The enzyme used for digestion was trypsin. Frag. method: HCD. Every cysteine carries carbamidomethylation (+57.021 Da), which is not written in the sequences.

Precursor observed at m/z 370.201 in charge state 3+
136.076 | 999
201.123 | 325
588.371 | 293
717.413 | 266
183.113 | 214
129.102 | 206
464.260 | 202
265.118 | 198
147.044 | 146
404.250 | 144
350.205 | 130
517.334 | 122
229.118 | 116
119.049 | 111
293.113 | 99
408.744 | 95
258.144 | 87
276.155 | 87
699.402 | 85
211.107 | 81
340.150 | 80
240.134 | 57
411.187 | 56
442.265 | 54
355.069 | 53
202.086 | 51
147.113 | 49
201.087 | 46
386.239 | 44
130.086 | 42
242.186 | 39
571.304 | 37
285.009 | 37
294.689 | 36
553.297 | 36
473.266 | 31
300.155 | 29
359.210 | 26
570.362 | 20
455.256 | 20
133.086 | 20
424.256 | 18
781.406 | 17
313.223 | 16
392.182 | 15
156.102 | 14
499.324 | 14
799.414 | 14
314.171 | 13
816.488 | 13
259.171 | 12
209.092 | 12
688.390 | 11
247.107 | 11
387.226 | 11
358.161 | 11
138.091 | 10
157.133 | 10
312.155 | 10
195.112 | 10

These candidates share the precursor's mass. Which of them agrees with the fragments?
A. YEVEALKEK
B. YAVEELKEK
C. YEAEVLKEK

YEVEALKEK, choice A. Matches (b and y ions) = 14 for A, 6 for B and 9 for C.

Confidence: high
Peak labels: 147.11 (y1); 276.16 (y2); 404.25 (y3); 517.33 (y4); 259.17 (y4++); 588.37 (y5); 294.69 (y5++); 717.41 (y6); 359.21 (y6++); 816.49 (y7); 408.74 (y7++); 473.27 (y8++); 293.11 (b2); 392.18 (b3); 129.10 (y1-H2O); 130.09 (y1-NH3); 258.14 (y2-H2O); 386.24 (y3-H2O); 387.23 (y3-NH3); 499.32 (y4-H2O); 570.36 (y5-H2O); 699.40 (y6-H2O); 350.21 (y6-H2O++); 464.26 (y8-H2O++); 265.12 (a2); 201.09 (int EA); 201.12 (int EV-CO); 211.11 (int EV-H2O); 229.12 (int EV); 242.19 (int LK); 300.16 (int VEA); 313.22 (int ALK); 314.17 (int EAL); 340.15 (int EVE-H2O); 358.16 (int EVE); 442.27 (int EALK); 136.08 (Y immonium)